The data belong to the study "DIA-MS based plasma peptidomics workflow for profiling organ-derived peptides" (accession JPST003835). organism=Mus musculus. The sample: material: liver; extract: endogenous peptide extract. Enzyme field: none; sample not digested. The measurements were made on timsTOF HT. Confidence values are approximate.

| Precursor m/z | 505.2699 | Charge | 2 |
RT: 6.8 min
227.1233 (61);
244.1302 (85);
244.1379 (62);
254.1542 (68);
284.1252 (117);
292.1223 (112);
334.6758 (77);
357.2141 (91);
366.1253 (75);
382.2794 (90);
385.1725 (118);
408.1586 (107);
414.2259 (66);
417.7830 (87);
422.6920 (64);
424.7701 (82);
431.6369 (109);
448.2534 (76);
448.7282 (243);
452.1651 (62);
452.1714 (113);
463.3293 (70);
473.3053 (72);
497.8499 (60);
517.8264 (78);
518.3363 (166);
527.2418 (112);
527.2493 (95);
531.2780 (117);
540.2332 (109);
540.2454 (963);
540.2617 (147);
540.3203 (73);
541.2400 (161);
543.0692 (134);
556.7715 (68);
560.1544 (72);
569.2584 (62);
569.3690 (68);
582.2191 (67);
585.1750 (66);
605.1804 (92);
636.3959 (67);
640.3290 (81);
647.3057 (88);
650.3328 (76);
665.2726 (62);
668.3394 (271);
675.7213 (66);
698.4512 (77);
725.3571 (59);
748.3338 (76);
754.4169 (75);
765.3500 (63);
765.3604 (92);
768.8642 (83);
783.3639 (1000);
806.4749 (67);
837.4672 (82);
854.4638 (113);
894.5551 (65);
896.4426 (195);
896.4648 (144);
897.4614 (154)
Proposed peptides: {"ILDKPGETH": "almost certain"}
Chemical formula: C44H72N12O15
Calculated monoisotopic mass: 1008.5240 Da
Share of listed intensity explained: 42%
Cleavages seen: 5 of 8
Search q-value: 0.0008
Protein's organism: Mus musculus
Neutral mass: 1008.525 Da
Peak assignments: 540.2454 (y5+), 668.3394 (y6+), 334.6758 (y6++), 783.3639 (y7+), 896.4426 (y8+), 448.7282 (y8++), 854.4638 (b8+), 650.3328 (y6-H2O+), 765.3500 (y7-H2O+), 284.1252 (int(PGE)), 357.2141 (int(LDK)), 385.1725 (int(PGET))